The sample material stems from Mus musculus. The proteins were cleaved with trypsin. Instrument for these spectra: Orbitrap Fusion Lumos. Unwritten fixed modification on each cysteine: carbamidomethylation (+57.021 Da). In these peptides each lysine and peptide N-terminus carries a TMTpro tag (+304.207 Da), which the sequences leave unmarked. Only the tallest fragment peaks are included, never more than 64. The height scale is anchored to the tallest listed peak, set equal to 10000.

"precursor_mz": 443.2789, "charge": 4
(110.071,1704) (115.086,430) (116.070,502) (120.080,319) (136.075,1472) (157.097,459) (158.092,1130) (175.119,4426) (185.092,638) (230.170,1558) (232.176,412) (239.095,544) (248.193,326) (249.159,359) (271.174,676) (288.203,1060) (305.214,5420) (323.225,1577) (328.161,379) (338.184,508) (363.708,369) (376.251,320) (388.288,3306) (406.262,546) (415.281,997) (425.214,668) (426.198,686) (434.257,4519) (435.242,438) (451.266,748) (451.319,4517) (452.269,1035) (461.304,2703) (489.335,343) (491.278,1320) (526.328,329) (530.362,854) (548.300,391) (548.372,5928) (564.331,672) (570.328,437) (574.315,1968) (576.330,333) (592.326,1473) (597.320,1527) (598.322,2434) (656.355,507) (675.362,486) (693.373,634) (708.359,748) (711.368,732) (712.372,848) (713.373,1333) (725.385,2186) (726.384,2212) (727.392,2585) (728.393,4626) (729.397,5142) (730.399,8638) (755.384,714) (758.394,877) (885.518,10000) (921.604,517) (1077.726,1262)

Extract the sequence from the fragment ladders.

The precursor ion at m/z 443.2789 carries charge 4+, so its neutral mass is 1769.086 Da.

From the C-terminus, the y series, with water plus one proton (19.018) as its origin:
y1 451.319: +432.301 = K(+304.21)
y2 548.372: +97.053 = P
y4 1077.726: +529.354 = possibly K(+304.21) + P (order not shown)
MH+ - last y ion: 692.37 = an unassigned stretch

b series (read from the N-terminus; start 1.007, a proton):
b1 434.257: +433.250 = E with the terminal +304.21
b2 491.278: +57.021 = G
b3 592.326: +101.048 = T
b4 693.373: +101.047 = T

Putting the steps together: EGTT<gap 529.354>PK. This is not a full sequence.

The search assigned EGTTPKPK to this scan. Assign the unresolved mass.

- PK(+304.21): calculated 529.355, observed 529.354
The peptide's calculated mass is 1769.087 Da.

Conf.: 99%
Assigned peaks:
305.214  whole tag
406.262  a1
434.257  b1
451.319  y1
491.278  b2
530.362  y2-H2O
548.372  y2
564.331  a3
574.315  b3-H2O
592.326  b3
675.362  b4-H2O
693.373  b4
1077.726  y4